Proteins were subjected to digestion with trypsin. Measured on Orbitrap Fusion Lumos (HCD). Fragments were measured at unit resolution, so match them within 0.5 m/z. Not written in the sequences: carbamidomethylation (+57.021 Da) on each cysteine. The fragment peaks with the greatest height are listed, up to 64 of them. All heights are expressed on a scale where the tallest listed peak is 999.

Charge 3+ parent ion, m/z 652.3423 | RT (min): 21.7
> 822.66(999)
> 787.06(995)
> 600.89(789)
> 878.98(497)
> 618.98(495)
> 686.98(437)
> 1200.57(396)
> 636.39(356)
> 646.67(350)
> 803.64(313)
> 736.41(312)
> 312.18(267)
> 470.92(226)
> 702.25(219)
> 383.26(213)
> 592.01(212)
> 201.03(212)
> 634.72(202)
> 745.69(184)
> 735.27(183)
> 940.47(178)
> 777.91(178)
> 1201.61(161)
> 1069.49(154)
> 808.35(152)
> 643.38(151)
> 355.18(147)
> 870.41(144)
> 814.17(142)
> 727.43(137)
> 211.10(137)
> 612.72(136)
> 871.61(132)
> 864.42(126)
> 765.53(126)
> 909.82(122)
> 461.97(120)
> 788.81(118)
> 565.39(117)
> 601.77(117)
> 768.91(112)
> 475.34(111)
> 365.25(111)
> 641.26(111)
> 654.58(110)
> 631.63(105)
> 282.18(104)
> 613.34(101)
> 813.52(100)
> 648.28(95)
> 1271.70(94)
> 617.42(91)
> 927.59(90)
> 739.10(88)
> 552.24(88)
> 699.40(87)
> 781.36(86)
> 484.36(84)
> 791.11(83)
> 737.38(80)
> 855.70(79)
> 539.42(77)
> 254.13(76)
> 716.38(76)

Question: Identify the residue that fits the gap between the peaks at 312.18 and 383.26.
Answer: The observed gap, 71.08, agrees with the residue mass of alanine (A), 71.04.

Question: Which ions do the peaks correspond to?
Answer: 475.34: y3, 702.25: y5, 940.47: y7, 470.92: y7^2+, 552.24: y8^2+, 1200.57: y9, 600.89: y9^2+, 1271.70: y10, 636.39: y10^2+, 686.98: y11^2+, 736.41: y12^2+, 787.06: y13^2+, 822.66: y14^2+, 878.98: y15^2+, 927.59: y16^2+, 618.98: y16^3+, 312.18: b3, 383.26: b4, 484.36: b5, 777.91: y13-H2O^2+, 813.52: y14-H2O^2+, 365.25: b4-H2O, 565.39: b6-H2O, 355.18: a4, 727.43: y12-H2O^2+ or a8, 646.67: precursor-H2O^3+, 1201.61: y9 isotope

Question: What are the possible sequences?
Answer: TPLATVTAPYHTNIHYR (99%)

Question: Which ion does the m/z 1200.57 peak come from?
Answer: m/z 1200.57 is assigned as y9, that is, the last 9 residues (PYHTNIHYR), charge 1+.

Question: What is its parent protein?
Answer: Uncharacterized protein (CELE_ZK1058.9, C9IY21), residues 160 to 176.

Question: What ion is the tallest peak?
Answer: m/z 822.66 is identified as y14^2+, representing the last 14 residues (ATVTAPYHTNIHYR), charge 2+.

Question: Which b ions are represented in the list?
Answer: b3, b4 and b5.